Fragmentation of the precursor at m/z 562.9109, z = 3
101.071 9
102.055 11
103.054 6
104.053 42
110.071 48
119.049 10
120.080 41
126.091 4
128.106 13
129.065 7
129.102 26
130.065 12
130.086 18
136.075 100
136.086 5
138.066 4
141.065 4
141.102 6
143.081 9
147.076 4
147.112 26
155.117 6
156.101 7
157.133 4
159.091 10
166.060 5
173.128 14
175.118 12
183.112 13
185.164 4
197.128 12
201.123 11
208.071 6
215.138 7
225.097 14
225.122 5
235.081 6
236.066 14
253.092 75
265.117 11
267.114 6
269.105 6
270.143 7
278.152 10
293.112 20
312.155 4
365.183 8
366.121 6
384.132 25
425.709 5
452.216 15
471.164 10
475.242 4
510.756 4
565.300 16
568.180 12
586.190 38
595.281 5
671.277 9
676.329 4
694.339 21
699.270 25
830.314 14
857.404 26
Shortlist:
1) DHMSDIMYELSSMK (near certain)
PTMs: none
Elemental formula: C70H111N17O25S3
Calculated monoisotopic mass: 1685.7099 Da
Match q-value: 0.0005
Protein match: H(+)-transporting two-sector ATPase (bma-vha-13, A0A0J9XZN0)
Location: 570-583
Protein's organism: Brugia malayi
Measured neutral mass: 1685.711 Da
Annotation: 147.112 [y1] | 278.152 [y2] | 365.183 [y3] | 452.216 [y4] | 565.300 [y5] | 694.339 [y6] | 857.404 [y7] | 253.092 [b2] | 384.132 [b3] | 471.164 [b4] | 586.190 [b5] | 699.270 [b6] | 830.314 [b7] | 129.102 [y1-H2O] | 130.086 [y1-NH3] | 676.329 [y6-H2O] | 235.081 [b2-H2O] | 366.121 [b3-H2O] | 568.180 [b5-H2O] | 225.097 [a2] | 671.277 [a6] | 173.128 [internal LS-CO] | 183.112 [internal LS-H2O] | 201.123 [internal LS] | 265.117 [internal YE-CO] | 269.105 [internal HM] | 293.112 [internal YE] | 102.055 [imm. E] | 104.053 [imm. M] | 110.071 [imm. H] | 136.075 [imm. Y]

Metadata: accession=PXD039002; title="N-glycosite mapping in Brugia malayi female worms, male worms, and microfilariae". The sample analysed here came from Brugia malayi. Experimental condition: material: microfilariae; time: microfilariae; treatment: PNGase F deglycosylation in 18O water; extract: total tryptic peptides (no enrichment). Proteins were digested with trypsin. Spectra from Q Exactive, fragmentation method HCD.